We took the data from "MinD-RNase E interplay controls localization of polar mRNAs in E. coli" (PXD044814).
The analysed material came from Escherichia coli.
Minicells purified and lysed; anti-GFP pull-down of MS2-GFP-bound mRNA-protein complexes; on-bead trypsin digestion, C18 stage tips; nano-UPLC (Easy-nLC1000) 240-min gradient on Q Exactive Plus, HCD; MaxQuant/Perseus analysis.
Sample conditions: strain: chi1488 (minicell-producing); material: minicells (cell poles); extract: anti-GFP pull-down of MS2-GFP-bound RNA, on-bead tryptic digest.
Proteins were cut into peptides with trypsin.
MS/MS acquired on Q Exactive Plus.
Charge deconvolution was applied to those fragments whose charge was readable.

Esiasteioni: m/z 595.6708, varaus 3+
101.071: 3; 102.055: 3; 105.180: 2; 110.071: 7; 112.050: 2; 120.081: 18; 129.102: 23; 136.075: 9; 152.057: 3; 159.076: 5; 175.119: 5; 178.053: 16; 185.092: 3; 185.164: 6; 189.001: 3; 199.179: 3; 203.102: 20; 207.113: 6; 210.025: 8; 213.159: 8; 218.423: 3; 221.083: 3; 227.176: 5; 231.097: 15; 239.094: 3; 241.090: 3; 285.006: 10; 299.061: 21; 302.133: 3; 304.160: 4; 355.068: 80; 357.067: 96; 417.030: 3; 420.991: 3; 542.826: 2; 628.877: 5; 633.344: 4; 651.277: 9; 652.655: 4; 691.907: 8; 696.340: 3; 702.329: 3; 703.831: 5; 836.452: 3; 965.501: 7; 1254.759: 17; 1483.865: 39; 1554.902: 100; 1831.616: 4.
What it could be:
1. TEATQGIVVILQSGGRR [probable]
Molecular formula: C75H133N25O25 | Calculated monoisotopic mass: 1783.9904 Da | Precursor error: +0.1 ppm | Matched intensity: 35% | Cleavages seen: 6 of 16 | Precursor neutral mass: 1783.991 Da
Peak annotations: 101.07 = Q immonium, 102.06 = E immonium, 175.12 = y1, 203.10 = a2, 231.10 = b2, 302.13 = b3, 542.83 = y10^2+, 691.91 = y13^2+, 1254.76 = y12, 1483.87 = y14, 1554.90 = y15